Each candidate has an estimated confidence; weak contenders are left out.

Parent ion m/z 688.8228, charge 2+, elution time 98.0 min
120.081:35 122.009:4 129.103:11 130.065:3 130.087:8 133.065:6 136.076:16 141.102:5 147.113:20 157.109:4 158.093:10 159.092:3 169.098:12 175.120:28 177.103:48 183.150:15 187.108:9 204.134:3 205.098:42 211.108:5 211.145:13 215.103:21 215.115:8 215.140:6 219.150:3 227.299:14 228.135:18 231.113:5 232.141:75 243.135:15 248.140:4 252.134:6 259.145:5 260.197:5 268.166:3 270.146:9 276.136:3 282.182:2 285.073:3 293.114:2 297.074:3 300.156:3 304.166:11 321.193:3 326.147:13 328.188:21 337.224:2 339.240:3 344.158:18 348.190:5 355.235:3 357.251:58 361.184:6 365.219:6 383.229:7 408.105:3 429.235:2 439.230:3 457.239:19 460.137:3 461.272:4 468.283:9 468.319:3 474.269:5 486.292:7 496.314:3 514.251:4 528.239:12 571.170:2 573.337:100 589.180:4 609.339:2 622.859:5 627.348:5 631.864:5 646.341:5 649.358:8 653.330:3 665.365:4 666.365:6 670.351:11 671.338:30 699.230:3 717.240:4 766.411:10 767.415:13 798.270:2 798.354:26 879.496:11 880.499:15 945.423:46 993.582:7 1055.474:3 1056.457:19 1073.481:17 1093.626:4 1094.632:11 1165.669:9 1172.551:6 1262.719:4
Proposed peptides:
- GFVQFC(mmts)YEPIK	99%
Chemical formula: C65H93N13O16S2
Theoretical neutral mass: 1375.6305 Da
Precursor error: +0.4 ppm
Explained intensity: 36%
Bond coverage: 9 of 10
Neutral mass: 1375.631 Da
Order not fixed by the main ion series: G1-F2
Explained peaks:
y3: 357.251
a2: 177.103
y7: 945.423
b2: 205.098
imm(F): 120.081
y6: 798.354
y1: 147.113
y8-NH3: 1056.457
y8: 1073.481
imm(Y): 136.076
y8-H2O²⁺: 528.239
y1-H2O: 129.103
b3: 304.166
y4-H2O: 468.283
y1-NH3: 130.087
y5: 649.358
y4: 486.292
y9: 1172.551
y2: 260.197
internal FC(mmts)YE: 589.180
internal FC(mmts)Y: 460.137
y8-H2O: 1055.474
y3-H2O: 339.240

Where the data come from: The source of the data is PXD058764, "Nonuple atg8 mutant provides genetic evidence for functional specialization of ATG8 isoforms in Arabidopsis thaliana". Sample species: Arabidopsis thaliana. Recorded for this sample: strain: Col-0; material: seedlings, 7-day-old; extract: streptavidin pull-down of biotinylated proteins, on-bead trypsin digest. Proteins were digested with trypsin. The measurements used Orbitrap Exploris 480 as the mass spectrometer and HCD for fragmentation.